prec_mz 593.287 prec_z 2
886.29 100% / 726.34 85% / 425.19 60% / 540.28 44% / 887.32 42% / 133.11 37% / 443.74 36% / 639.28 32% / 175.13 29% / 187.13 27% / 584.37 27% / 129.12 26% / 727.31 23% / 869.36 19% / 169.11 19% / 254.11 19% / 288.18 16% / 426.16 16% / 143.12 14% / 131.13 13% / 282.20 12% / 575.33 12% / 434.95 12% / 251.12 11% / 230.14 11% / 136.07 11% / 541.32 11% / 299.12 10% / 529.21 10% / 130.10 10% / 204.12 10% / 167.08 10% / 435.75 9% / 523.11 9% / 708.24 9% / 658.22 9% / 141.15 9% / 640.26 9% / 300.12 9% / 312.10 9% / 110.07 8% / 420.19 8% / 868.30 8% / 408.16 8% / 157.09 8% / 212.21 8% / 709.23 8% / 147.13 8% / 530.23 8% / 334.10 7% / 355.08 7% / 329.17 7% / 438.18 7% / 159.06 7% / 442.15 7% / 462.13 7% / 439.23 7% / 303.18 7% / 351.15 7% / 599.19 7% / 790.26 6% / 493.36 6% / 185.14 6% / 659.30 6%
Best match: EGIC[Carbamidomethyl]SVDHIR - 99%
PTMs: carbamidomethylation on C4 | Chemical formula: C48H80N16O17S | Explained intensity: 64% | Order not fixed by the main ion series: E1-G2
Matched peaks: 886.29 (y7), 726.34 (y6), 425.19 (y3), 540.28 (y4), 887.32 (y7 isotope), 443.74 (y7++), 639.28 (y5), 175.13 (y1), 187.13 (b2), 584.37 (parent-H2O++), 727.31 (y6 isotope), 869.36 (y7-NH3), 169.11 (b2-H2O), 288.18 (y2), 426.16 (y3 isotope), 282.20 (b3-H2O), 541.32 (y4 isotope), 529.21 (b5-H2O), 640.26 (y5 isotope), 300.12 (b3), 110.07 (Imm-H), 868.30 (y7-H2O), 408.16 (y3-NH3), 157.09 (y1-H2O), 159.06 (a2), 442.15 (b4-H2O)

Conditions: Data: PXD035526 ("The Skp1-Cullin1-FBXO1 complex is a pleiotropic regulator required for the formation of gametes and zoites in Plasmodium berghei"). The sample is from Plasmodium berghei anka. The study examines the role of the SKP1/Cullin1/FBXO1 E3 ubiquitin ligase complex across Plasmodium berghei development. These runs are anti-HA co-immunoprecipitations of HA-tagged complex components (for example RBX1, SKP1, FBXO1, FBXL2, CDPK1) from purified gametocytes or ookinetes, compared with untagged wild-type controls, to identify interacting proteins. Fragment tolerance: 0.5 m/z.